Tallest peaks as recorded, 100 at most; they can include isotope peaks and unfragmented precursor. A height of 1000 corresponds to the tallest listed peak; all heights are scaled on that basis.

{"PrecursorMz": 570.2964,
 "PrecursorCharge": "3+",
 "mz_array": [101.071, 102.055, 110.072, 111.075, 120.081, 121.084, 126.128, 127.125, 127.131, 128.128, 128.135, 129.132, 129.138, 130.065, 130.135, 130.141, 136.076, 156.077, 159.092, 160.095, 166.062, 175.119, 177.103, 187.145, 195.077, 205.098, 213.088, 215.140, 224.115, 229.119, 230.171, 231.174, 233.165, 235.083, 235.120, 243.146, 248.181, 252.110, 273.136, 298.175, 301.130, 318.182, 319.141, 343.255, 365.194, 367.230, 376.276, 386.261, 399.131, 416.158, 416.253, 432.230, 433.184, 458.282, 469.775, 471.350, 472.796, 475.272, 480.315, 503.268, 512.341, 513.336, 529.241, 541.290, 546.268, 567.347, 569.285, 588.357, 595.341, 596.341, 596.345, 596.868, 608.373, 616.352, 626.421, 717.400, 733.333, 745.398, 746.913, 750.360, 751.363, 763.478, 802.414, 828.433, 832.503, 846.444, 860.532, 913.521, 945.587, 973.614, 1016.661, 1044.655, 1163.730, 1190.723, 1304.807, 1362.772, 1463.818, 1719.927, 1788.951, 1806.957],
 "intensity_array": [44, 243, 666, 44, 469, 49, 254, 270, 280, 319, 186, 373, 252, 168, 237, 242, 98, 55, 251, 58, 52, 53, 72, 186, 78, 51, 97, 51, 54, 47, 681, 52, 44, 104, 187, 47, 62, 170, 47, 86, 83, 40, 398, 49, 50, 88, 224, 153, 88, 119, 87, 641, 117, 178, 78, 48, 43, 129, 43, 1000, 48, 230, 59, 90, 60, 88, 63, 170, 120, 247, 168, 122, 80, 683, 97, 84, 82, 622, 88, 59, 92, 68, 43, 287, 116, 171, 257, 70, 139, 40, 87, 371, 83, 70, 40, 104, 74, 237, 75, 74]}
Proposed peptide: [TMT6plex]-SDALETLGFLNHY
Estimated confidence: 99%
PTMs: a TMT 6/10/11-plex tag on the N-terminus
Molecular formula: C75[13C]4H118N17[15N]O24
Matched intensity: 63%
Backbone bonds with an ion: 9 of 12
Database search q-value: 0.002
Protein: Heterogeneous nuclear ribonucleoprotein L (HNRNPL, P14866)
Protein's organism: Homo sapiens
Specificity: one end was not made by the enzyme
Fragment matches: y2 (319.141), y3 (433.184), y4 (546.268), y6 (750.360), b2 (432.230), b3 (503.268), b4 (616.352), b5 (745.398), b6 (846.444), y2-H2O (301.130), y3-NH3 (416.158), y4-NH3 (529.241), y6-NH3 (733.333), b6-H2O (828.433), a3 (475.272), a4 (588.357), a5 (717.400), internal-GF-CO (177.103), internal-TL-CO (187.145), internal-GF (205.098), internal-TL (215.140), internal-NH-CO (224.115), internal-NH (252.110), internal-LGF (318.182), internal-LNH (365.194), immonium E (102.055), immonium H (110.072), immonium F (120.081), immonium Y (136.076), whole tag (230.171), reporter (126.128), reporter (127.125), reporter (127.131), reporter (128.128), reporter (128.135), reporter (129.132), reporter (129.138), reporter (130.135), reporter (130.141), immonium H iso1 (111.075), immonium F iso1 (121.084), whole tag iso1 (231.174)

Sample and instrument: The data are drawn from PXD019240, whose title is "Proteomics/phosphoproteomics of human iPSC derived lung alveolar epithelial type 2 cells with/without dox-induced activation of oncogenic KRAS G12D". Origin (species): Homo sapiens. Recorded for this sample: strain: iPSC line with NKX2-1 GFP and SFTPC tdTomato reporters; material: iPSC-derived alveolar epithelial type 2 cells; genotype: doxycycline-inducible KRAS G12D in AAVS1; extract: whole proteome; tmt mix: doxycycline vs vehicle. Proteins were proteolysed with trypsin. Measured on Q Exactive HF-X. Where isotope peaks gave a fragment's charge, it was converted to its singly charged m/z.